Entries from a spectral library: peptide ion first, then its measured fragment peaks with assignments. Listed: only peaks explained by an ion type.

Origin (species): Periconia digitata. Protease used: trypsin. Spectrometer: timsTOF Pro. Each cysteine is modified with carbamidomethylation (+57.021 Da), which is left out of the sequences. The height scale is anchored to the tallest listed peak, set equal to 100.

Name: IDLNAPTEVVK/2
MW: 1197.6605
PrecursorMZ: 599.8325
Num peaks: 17
342.201 7 b(3)
456.242 8 b(4)
474.288 5 y(4)
477.260 4 y(9)-NH3^2+
485.779 5 y(9)^2+
510.248 4 b(5)-NH3
526.283 4 int(PTEVV)
527.274 6 b(5)
591.320 18 p-NH3^2+
654.379 5 y(6)-H2O
672.387 100 y(6)
743.426 70 y(7)
840.431 13 y(8)-NH3
857.468 68 y(8)
936.464 3 b(9)-NH3
970.548 50 y(9)
1085.581 40 y(10)
Reliability: 99%

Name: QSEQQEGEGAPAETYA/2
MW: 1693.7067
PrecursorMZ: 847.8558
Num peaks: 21
253.117 4 y(2)
583.239 7 b(5)-H2O
601.252 7 b(5)
651.293 91 y(6)
730.292 21 b(6)
779.355 14 y(8)
787.314 13 b(7)
838.848 10 p-H2O^2+
898.329 8 b(8)-H2O
916.354 14 b(8)
965.414 12 y(10)
973.384 14 b(9)
1026.409 4 b(10)-H2O
1027.400 10 b(10)-NH3
1044.418 100 b(10)
1094.450 10 y(11)
1141.468 7 b(11)
1212.501 9 b(12)
1341.537 32 b(13)
1442.582 9 b(14)
1587.611 13 b(15)-H2O
Reliability: 99%

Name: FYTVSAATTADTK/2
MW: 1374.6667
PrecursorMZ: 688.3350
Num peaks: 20
283.136 4 a(2)
311.135 5 b(2)
364.182 3 int(YTV)
394.173 13 b(3)-H2O
412.182 15 b(3)
434.217 3 y(4)
483.253 2 a(4)
493.237 13 b(4)-H2O
511.260 3 b(4)
535.266 7 y(5)
679.334 14 p-H2O^2+
707.347 12 y(7)
778.389 19 y(8)
847.423 2 y(9)-H2O
865.421 100 y(9)
964.490 47 y(10)
1047.510 8 y(11)-H2O
1065.535 93 y(11)
1110.504 3 b(11)-H2O
1210.588 6 y(12)-H2O
Reliability: 99%

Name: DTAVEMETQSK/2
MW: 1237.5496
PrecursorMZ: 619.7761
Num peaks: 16
270.103 11 b(3)-H2O
288.112 3 b(3)
387.181 3 b(4)
463.245 8 y(4)
467.213 2 y(8)-H2O^2+
476.227 6 y(8)^2+
498.216 3 b(5)-H2O
516.226 9 b(5)
592.286 23 y(5)
611.255 7 p-NH3^2+
723.329 58 y(6)
834.358 10 y(7)-H2O
852.371 100 y(7)
933.428 4 y(8)-H2O
951.442 45 y(8)
1022.467 22 y(9)
Reliability: 99%